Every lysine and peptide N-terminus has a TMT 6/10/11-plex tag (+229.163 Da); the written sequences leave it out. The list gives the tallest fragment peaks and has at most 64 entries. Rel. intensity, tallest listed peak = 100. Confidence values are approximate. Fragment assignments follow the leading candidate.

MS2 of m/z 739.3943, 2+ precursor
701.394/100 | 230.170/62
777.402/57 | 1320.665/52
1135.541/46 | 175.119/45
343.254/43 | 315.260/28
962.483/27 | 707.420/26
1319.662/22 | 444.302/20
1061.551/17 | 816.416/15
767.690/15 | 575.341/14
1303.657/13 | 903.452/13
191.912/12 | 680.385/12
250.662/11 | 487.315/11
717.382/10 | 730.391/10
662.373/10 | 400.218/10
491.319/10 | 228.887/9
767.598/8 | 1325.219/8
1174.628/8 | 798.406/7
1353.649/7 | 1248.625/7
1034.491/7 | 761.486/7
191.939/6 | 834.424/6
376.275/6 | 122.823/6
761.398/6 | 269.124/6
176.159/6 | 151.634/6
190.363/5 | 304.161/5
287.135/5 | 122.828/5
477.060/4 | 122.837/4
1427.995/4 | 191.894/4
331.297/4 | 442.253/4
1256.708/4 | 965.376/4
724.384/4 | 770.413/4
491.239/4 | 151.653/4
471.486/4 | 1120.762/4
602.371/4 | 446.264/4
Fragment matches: y_1 = 175.119, y_2 = 304.161, y_6 = 701.394, y_7 = 816.416, y_8 = 903.452, y_9 = 1034.491, y_10 = 1135.541, b_1 = 343.254, b_2 = 444.302, b_3 = 575.341, b_4 = 662.373, b_5 = 777.402, b_6 = 834.424, b_7 = 962.483, b_8 = 1061.551, b_9 = 1174.628, y_2-NH3 = 287.135, y_3-NH3 = 400.218, y_7-H2O = 798.406, a_1 = 315.260, prec-H2O^2 = 730.391, tag ion = 230.170
Ranked matches:
- ITMSN[+0.9840]GQVLER | confident, 99%
Modifications: deamidation on N5 | Chemical formula: C59[13C]4H109N16[15N]O21S | Share of listed intensity explained: 61% | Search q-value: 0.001 | Residues the ladder does not order: none

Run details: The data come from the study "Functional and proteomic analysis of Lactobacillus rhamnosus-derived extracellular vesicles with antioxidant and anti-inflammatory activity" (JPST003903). Sample organism: Lacticaseibacillus rhamnosus. Digestion enzyme: trypsin. Fragmentation used: HCD.